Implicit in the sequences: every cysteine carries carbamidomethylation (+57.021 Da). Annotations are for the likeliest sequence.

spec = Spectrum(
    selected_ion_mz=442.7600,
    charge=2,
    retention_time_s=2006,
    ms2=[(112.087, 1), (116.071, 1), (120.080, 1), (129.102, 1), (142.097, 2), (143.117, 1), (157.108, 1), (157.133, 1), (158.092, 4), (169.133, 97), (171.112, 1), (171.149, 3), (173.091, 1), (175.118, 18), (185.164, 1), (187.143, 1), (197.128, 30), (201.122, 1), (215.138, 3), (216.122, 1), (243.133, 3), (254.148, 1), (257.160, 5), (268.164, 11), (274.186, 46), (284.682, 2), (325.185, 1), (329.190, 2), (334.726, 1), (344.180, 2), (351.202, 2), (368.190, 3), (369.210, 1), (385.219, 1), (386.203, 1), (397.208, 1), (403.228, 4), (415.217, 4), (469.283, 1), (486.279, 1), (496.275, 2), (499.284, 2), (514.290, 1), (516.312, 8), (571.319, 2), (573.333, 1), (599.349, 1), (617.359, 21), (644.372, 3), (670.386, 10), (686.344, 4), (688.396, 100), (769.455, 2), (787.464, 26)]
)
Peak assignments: 112.09 imm(R-NH3) | 143.12 int VA-CO | 157.11 y1-H2O | 158.09 y1-NH3 | 169.13 a2 | 171.11 int VA | 173.09 int AT | 175.12 y1 | 187.14 int TL-CO | 197.13 b2 | 215.14 int TL | 243.13 int LE | 257.16 y2-NH3 | 268.16 b3 | 274.19 y2 | 344.18 int TLE | 351.20 b4-H2O | 369.21 b4 | 385.22 y3-H2O | 386.20 y3-NH3 | 403.23 y3 | 415.22 int ATLE | 499.28 y4-NH3 | 516.31 y4 | 599.35 y5-H2O | 617.36 y5 | 670.39 y6-H2O | 688.40 y6 | 769.46 y7-H2O | 787.46 y7
ID: PVATLEVR
Certainty: 0.90
Other possibilities: none
Precursor error: -8.2 ppm; Cleavages seen: 7 of 7; Protein: tRNA (adenine(37)-N6)-methyltransferase (TRMO, Q9BU70); Species: Homo sapiens; Measured neutral mass: 883.505 Da

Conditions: Derived from Homo sapiens. Fragmentation: HCD.